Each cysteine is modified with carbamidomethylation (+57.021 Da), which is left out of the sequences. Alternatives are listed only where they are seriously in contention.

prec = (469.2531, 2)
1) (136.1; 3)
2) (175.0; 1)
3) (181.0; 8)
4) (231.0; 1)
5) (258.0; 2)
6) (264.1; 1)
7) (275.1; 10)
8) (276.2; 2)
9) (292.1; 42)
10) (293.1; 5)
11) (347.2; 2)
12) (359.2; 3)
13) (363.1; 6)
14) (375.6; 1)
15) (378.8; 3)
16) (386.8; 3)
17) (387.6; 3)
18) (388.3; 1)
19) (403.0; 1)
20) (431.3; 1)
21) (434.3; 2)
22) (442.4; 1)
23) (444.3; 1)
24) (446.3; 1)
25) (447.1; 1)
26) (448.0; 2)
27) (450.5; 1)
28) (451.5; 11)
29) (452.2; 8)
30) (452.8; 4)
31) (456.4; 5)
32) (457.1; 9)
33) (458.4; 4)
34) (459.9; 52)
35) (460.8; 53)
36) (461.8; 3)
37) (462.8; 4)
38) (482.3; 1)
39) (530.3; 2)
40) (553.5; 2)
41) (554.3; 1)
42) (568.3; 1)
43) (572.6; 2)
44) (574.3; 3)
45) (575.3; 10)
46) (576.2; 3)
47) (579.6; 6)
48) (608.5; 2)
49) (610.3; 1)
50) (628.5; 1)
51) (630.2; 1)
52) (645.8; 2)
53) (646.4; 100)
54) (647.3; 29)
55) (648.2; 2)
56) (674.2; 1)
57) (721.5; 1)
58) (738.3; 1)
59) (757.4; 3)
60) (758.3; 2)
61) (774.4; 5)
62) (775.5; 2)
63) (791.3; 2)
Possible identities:
#1 YQATDVIK (confidence 98%)
Modifications: none
Elemental formula: C42H68N10O14
Monoisotopic mass: 936.4916 Da
Precursor mass error: +0.0 ppm
Organism: Ceratopteris richardii
Measured neutral mass: 936.492 Da
Stretches of unproven order: Y1-Q2, T4-D5, V6-I7
Ion assignments: b(2)-NH3 (275.1) | b(2) (292.1) | y(3) (359.2) | b(3) (363.1) | parent-H2O++ (459.9) | y(5) (575.3) | y(5) iso1 (576.2) | y(6) (646.4) | y(6) iso1 (647.3) | y(7)-NH3 (757.4) | y(7)-NH3 iso1 (758.3) | b(7) (791.3)

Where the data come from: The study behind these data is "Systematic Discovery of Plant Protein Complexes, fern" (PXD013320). The analysed material came from Ceratopteris richardii. Sample details: run type: fraction series; material: frond extract; extract: native extract, size exclusion chromatography. The digest was prepared with trypsin. Acquisition was done on Orbitrap Fusion. Fragments were measured at unit resolution, so match them within 0.5 m/z.